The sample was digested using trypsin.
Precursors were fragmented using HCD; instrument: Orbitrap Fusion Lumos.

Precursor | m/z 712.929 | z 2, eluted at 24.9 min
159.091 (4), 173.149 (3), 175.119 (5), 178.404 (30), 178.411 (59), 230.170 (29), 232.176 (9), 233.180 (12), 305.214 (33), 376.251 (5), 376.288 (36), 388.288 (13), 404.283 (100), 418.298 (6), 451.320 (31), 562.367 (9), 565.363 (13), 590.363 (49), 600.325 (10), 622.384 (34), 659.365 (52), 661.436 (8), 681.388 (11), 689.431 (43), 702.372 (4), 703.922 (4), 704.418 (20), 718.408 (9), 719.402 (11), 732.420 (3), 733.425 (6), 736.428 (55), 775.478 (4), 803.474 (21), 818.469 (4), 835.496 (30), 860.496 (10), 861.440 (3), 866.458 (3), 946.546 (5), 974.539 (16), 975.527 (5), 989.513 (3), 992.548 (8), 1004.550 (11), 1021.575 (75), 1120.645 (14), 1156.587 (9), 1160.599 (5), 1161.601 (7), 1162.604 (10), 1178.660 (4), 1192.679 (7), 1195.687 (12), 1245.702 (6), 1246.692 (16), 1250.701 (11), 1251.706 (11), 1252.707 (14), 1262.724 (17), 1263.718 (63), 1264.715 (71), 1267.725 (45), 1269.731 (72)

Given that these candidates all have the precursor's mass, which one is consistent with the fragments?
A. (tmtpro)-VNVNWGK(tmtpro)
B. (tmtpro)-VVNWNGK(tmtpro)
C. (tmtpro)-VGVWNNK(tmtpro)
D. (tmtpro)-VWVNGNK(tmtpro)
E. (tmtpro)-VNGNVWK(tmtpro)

(D)
Matched b and y fragment ions: 4 for A, 6 for B, 6 for C, 12 for D and 4 for E.

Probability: 0.99
What each peak is: {"159.091": "imm(W)", "305.214": "cleaved tag", "376.288": "a1", "404.283": "b1", "451.320": "y1", "562.367": "a2", "565.363": "y2", "590.363": "b2", "622.384": "y3", "661.436": "a3", "689.431": "b3", "703.922": "precursor-H2O++", "704.418": "precursor-NH3++", "719.402": "y4-NH3", "736.428": "y4", "775.478": "a4", "803.474": "b4", "818.469": "y5-NH3", "835.496": "y5", "860.496": "b5", "946.546": "a6", "974.539": "b6", "1004.550": "y6-NH3", "1021.575": "y6"}